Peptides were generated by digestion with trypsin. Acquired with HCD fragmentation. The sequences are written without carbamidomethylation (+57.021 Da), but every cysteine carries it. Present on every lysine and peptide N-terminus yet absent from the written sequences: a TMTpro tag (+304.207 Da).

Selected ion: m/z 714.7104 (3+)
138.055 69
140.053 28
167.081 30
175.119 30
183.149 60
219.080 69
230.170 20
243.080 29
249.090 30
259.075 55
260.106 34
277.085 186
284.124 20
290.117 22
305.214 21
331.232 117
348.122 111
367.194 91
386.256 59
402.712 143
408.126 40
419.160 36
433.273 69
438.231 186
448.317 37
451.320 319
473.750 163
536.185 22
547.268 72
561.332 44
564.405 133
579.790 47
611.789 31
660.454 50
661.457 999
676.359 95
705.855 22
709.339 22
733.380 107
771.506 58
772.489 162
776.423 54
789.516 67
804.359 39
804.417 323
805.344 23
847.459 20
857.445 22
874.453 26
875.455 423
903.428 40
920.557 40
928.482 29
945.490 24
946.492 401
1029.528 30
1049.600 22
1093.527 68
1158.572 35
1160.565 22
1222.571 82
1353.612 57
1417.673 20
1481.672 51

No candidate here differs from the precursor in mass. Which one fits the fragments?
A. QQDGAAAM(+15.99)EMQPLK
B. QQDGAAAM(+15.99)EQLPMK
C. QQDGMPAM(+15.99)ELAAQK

Chosen: A (QQDGAAAM(+15.99)EMQPLK). For the b and y ions, the match counts are 18 for A, 12 for B and 5 for C.

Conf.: firm
Assignments:
mz,ion
661.457,y(3)
875.455,b(6)
946.492,b(7)
804.417,b(5)
451.320,y(1)
277.085,internal M(+15.99)E
772.489,y(4)-NH3
564.405,y(2)
331.232,y(3)^2
348.122,internal AM(+15.99)E
733.380,b(4)
676.359,b(3)
1222.571,b(9)
433.273,b(1)
219.080,internal AM(+15.99)
1093.527,b(8)
789.516,y(4)
771.506,y(4)-H2O
1353.612,b(10)
259.075,internal M(+15.99)E-H2O
776.423,a(5)
1481.672,b(11)
561.332,b(2)
408.126,internal M(+15.99)EM
920.557,y(5)
419.160,internal AAM(+15.99)E
1158.572,b(9)-CH4SO
260.106,internal MQ
249.090,internal M(+15.99)E-CO
1029.528,b(8)-CH4SO
928.482,b(7)-H2O
290.117,internal AAM(+15.99)
536.185,internal M(+15.99)EMQ
857.445,b(6)-H2O
1049.600,y(6)
305.214,tag ion
1417.673,b(11)-CH4SO
847.459,a(6)